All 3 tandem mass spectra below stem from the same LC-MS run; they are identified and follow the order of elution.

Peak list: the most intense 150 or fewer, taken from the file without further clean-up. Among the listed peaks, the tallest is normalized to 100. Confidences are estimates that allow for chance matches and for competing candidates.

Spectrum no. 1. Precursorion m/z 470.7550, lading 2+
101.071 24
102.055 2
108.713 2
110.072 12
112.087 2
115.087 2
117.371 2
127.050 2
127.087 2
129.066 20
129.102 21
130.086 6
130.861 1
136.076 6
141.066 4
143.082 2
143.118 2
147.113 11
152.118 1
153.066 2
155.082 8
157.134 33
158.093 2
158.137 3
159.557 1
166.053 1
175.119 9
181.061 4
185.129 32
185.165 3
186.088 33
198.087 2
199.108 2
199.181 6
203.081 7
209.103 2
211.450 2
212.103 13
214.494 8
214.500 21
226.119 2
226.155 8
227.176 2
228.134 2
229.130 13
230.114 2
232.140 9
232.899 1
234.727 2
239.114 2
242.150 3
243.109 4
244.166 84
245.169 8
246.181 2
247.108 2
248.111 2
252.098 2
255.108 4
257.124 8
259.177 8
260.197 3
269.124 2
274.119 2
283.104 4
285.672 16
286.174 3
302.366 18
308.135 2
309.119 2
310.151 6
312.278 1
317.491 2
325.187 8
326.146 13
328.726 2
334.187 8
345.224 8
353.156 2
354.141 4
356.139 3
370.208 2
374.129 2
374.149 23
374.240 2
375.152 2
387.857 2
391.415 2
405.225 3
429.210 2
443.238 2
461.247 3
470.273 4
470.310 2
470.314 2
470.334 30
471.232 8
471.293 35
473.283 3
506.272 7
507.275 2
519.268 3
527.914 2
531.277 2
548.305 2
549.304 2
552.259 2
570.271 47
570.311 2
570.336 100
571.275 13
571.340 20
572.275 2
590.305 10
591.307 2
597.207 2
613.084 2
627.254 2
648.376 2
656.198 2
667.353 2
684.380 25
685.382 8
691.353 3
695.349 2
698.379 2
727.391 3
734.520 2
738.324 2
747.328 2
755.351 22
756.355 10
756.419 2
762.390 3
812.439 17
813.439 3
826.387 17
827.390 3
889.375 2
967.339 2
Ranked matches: {"GAGANPQIGR": "90%"}
Molecular formula: C38H65N15O13
Theoretical neutral mass: 939.4886 Da
Order taken from the database: G1-A2
Fragment assignments: 570.336 y5, 186.088 b3, 684.380 y6, 101.071 a2, 129.066 b2, 571.340 y5 M+1, 812.439 y8, 285.672 y5²⁺, 229.130 a4, 175.119 y1, 232.140 y2, 257.124 b4, 345.224 y3, 685.382 y6 M+1, 243.109 int GAN, 354.141 b5-NH3, 691.353 b8-H2O, 473.283 y4, 813.439 y8 M+1, 286.174 y5²⁺ M+1, 239.114 b4-H2O, 112.087 R-NH3 immonium, 353.156 b5-H2O, 667.353 y6-NH3, 158.093 a3

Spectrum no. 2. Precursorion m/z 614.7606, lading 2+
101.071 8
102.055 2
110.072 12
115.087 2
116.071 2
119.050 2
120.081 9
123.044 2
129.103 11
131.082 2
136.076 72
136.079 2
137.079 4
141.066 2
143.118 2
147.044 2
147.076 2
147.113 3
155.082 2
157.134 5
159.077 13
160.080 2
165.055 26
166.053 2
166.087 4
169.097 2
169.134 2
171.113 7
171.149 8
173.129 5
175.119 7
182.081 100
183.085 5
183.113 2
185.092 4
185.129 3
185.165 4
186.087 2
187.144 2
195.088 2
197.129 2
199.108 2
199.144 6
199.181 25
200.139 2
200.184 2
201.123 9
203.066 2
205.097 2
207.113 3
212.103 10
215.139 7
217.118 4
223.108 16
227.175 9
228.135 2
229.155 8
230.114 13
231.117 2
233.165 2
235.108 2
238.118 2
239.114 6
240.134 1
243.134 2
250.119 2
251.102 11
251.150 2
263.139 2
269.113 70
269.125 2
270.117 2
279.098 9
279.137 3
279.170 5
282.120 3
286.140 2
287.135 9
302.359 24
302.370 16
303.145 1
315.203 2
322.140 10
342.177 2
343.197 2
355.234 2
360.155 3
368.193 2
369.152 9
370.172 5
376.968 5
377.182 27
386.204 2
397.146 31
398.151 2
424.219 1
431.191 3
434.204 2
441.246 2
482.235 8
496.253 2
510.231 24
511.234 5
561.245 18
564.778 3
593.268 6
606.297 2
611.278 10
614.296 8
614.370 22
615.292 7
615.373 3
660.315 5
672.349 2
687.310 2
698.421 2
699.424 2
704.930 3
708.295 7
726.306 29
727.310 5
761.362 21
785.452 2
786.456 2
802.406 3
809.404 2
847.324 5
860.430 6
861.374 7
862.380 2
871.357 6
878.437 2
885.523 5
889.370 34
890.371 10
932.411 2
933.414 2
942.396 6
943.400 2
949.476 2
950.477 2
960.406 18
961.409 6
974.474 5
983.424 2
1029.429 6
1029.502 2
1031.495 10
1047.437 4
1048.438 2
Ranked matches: {"DSGHITDYASY": "99%"}
Molecular formula: C53H73N13O21
Theoretical neutral mass: 1227.5044 Da
Order taken from the database: D1-S2, G3-H4
Fragment assignments: 182.081 y1, 136.076 Y immonium, 269.113 y2, 889.370 b8, 397.146 b4, 726.306 b7, 510.231 b5, 960.406 b9, 159.077 int AS, 110.072 H immonium, 251.102 y2-H2O, 890.371 b8 M+1, 611.278 b6, 322.140 y3-H2O, 369.152 a4, 279.098 int DY, 482.235 a5, 861.374 a8, 215.139 int IT, 708.295 b7-H2O, 871.357 b8-H2O, 1029.429 b10-H2O, 593.268 b6-H2O, 961.409 b9 M+1, 942.396 b9-H2O, 727.310 b7 M+1, 183.085 y1 M+1, 511.234 b5 M+1, 1047.437 b10, 137.079 Y immonium M+1, 207.113 int YA-CO, 282.120 int SGH, 195.088 int GH, 943.400 b9-H2O M+1, 932.411 a9, 187.144 int IT-CO, 1048.438 b10 M+1, 131.082 int AS-CO, 270.117 y2 M+1, 235.108 int YA, 160.080 int AS M+1, 862.380 a8 M+1, 251.150 int HI, 197.129 int IT-H2O, 141.066 int AS-H2O, 933.414 a9 M+1, 203.066 b2, 398.151 b4 M+1

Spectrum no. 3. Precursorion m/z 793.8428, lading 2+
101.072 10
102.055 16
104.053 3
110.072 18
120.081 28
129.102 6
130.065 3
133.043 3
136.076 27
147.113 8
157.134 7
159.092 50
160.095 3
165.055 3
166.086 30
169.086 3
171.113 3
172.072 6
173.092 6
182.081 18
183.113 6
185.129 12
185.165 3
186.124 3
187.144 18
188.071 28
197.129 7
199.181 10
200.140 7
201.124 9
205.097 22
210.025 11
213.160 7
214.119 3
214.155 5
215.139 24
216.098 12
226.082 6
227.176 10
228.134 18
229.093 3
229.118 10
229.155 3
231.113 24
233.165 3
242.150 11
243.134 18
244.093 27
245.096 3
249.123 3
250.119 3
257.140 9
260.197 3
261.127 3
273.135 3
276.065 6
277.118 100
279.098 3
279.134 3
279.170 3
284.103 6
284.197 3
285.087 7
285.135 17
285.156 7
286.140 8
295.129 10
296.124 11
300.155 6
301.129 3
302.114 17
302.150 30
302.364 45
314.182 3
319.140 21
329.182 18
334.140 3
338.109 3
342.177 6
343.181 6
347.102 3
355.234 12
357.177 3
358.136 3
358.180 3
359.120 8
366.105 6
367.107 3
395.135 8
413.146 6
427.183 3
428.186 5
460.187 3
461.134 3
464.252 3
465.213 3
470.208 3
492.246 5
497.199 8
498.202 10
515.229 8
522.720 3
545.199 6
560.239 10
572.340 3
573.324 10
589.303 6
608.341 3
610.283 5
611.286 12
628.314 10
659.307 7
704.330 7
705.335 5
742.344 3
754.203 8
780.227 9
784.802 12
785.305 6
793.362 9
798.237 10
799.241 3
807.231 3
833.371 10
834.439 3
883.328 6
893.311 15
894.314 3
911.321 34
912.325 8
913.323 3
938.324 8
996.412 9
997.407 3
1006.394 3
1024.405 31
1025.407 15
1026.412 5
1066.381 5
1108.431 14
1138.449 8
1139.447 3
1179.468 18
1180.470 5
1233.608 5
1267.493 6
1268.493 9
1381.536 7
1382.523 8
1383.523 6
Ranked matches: {"ILQSM[Oxidation]DEC[Carbamidomethyl]DAIEF": "99%"}
Molecular formula: C66H103N15O26S2
Theoretical neutral mass: 1585.6640 Da
Order taken from the database: S4-M5, C8-D9
Fragment assignments: 277.118 y2-H2O, 166.086 y1, 120.081 F immonium, 1179.468 b10, 329.182 int LQS, 102.055 E immonium, 1108.431 b9, 355.234 b3, 199.181 a2, 227.176 b2, 833.371 b7, 101.072 Q immonium, 295.129 y2, 704.330 b6, 589.303 b5, 300.155 int DAI, 1180.470 b10 M+1, 705.335 b6 M+1, 460.187 int C[Carbamidomethyl]DAI, 347.102 int C[Carbamidomethyl]DA, 104.053 M immonium, 133.043 C(cam) immonium

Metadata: In terms of species, the sample is from Legionella pneumophila. The peptides result from digestion with trypsin. Data were collected with HCD fragmentation on Q Exactive.